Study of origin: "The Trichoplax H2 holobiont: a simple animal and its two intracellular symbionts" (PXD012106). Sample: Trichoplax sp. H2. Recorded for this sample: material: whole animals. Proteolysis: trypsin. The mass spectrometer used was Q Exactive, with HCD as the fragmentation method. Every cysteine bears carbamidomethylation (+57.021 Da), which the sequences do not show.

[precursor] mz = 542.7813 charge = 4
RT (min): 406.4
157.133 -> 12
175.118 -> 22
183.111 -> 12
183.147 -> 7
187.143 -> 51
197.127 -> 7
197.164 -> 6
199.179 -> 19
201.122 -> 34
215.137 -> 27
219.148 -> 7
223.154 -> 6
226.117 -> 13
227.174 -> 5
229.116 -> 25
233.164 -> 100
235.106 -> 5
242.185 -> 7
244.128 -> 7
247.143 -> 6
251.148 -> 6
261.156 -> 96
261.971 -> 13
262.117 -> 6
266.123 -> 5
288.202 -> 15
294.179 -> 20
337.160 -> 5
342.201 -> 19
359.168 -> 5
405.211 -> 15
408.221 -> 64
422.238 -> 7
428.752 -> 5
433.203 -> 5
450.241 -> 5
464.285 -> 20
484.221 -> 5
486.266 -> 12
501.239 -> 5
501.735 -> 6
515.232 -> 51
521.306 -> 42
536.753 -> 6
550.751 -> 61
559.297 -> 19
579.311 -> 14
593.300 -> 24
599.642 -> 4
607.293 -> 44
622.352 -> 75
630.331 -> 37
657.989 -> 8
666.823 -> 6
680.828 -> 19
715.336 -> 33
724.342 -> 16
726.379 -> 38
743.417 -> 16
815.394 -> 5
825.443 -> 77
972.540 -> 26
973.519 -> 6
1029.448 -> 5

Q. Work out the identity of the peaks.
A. {"261.156": "y2", "408.221": "y3", "521.306": "y4", "622.352": "y5", "242.185": "b2", "1029.448": "b8", "515.232": "b8^2", "550.751": "b9^2", "607.293": "b10^2", "680.828": "b11^2", "724.342": "b12^2", "244.128": "y2-17", "715.336": "b12-18^2", "815.394": "b14-18^2", "183.111": "VT-18 internal", "187.143": "TL-28 internal", "197.127": "TL-18 internal", "201.122": "VT internal", "215.137": "TL internal", "235.106": "FS internal", "262.117": "FN internal"}

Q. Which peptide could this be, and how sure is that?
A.
1. KIYEDNEHALFSVTLFNK: secure, 99%

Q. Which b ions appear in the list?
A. b2, b8, b9, b10, b11 and b12.

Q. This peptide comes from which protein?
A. V-type proton ATPase subunit C (TRIADDRAFT_19844, B3RKI5, Trichoplax adhaerens), residues 212 to 229.